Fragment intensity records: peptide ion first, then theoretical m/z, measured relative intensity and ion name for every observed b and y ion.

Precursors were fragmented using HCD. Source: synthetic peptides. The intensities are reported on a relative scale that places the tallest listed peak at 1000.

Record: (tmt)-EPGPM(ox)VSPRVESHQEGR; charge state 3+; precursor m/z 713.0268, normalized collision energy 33
175.119=240 y1
181.095=70 y3^2
232.140=540 y2
313.654=10 y5^2
357.170=20 y6^2
359.213=1000 b1
361.183=60 y3
456.266=50 b2
471.225=30 y8^2
489.242=80 y4
513.287=400 b3
597.802=210 y10^2
598.818=40 b9^2
610.340=20 b4
626.300=110 y5
641.318=60 y11^2
690.853=100 y12^2
712.874=60 b11^2
756.390=30 b12^2
757.375=70 b5
824.919=30 b13^2
841.407=40 y15^2
842.375=130 y7
856.444=20 b6
889.934=80 y16^2
941.444=170 y8
943.476=40 b7
953.470=10 b15^2
981.981=10 b16^2
1194.597=10 y10

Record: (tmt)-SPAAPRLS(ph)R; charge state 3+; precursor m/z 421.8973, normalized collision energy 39
175.119=170 y1
317.202=580 b1
405.245=90 b6^2
414.255=30 b2
485.292=1000 b3
556.329=310 b4

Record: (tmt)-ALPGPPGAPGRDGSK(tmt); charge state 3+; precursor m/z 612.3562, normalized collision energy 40
301.207=1000 b1
376.276=90 y1
414.291=650 b2
463.308=30 y2
473.269=90 y7^2
508.788=30 y8^2
511.344=30 b3
520.329=230 y3
537.299=30 y9^2
568.366=470 b4
585.825=130 y10^2
600.856=10 b11^2
634.351=280 y11^2
635.356=150 y4
658.370=20 b12^2
662.862=220 y12^2
711.389=960 y13^2
767.931=130 y14^2
819.493=50 b7
848.479=10 y6
890.530=60 b8
945.531=70 y7
1016.569=30 y8
1073.590=40 y9
1170.643=130 y10
1324.717=70 y12
1421.770=50 y13

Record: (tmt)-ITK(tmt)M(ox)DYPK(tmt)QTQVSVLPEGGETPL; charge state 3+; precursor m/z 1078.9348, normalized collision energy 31
229.155=1000 y2
330.202=130 y3
532.315=110 b5^2
613.846=30 b6^2
799.383=180 y8
841.002=30 b8^2
905.031=60 b9^2
912.467=40 y9
955.555=50 b10^2
956.533=50 y16^2
1019.584=80 b11^2
1063.622=110 b5
1069.118=120 b12^2
1112.634=120 b13^2
1162.169=320 b14^2
1218.711=540 b15^2
1226.686=40 b6
1331.758=50 b17^2
1388.780=50 b19^2
1453.301=80 b20^2
1503.825=70 b21^2

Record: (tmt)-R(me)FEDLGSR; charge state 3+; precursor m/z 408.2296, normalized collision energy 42
175.119=810 y1
200.647=370 b1^2
262.151=160 y2
274.181=40 b2^2
319.172=1000 y3
338.703=300 b3^2
396.216=700 b4^2
400.287=50 b1
432.257=590 y4
452.758=20 b5^2
481.269=50 b6^2
524.785=10 b7^2
547.283=240 y5
676.326=50 y6
676.398=20 b3
791.425=30 b4
823.394=70 y7

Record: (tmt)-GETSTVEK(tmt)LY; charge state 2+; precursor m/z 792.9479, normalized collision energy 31
287.192=40 b1
416.234=170 b2
517.282=90 b3
604.314=80 b4
645.869=710 b8^2
652.423=250 y3
702.411=1000 b9^2
705.362=110 b5
781.466=180 y4
804.430=210 b6
880.534=100 y5
933.473=350 b7
981.582=70 y6
1068.614=170 y7
1169.661=210 y8
1298.704=60 y9

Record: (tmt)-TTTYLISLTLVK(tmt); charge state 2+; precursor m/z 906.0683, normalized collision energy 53
331.218=710 b1
376.276=440 y1
432.266=650 b2
475.344=160 y2
533.313=1000 b3
588.428=60 y3
689.476=20 y4
696.377=660 b4
809.461=300 b5
922.545=50 b6
1009.577=30 b7

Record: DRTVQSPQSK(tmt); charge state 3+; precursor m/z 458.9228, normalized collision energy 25
232.158=45 y2^2
272.135=23 b2
296.187=23 y3^2
300.659=114 b5^2
344.175=102 b6^2
344.713=1000 y4^2
373.183=23 b3
376.276=261 y1
388.229=136 y5^2
392.701=57 b7^2
452.258=57 y6^2
463.308=886 y2
472.251=170 b4
591.366=250 y3
600.310=432 b5
687.342=920 b6
775.451=45 y5
912.453=23 b8

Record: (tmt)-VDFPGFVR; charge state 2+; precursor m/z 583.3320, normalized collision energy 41
175.119=690 y1
274.187=60 y2
329.239=190 b1
444.266=910 b2
478.277=50 y4
575.330=250 y5
591.334=480 b3
688.387=80 b4
722.398=1000 y6
745.408=590 b5
837.425=110 y7
892.477=160 b6

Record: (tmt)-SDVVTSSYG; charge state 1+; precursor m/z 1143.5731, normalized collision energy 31
239.103=10 y2
317.202=100 b1
432.229=1000 b2
531.298=910 b3
630.366=950 b4
731.414=460 b5
818.446=290 b6
905.478=270 b7
1068.541=160 b8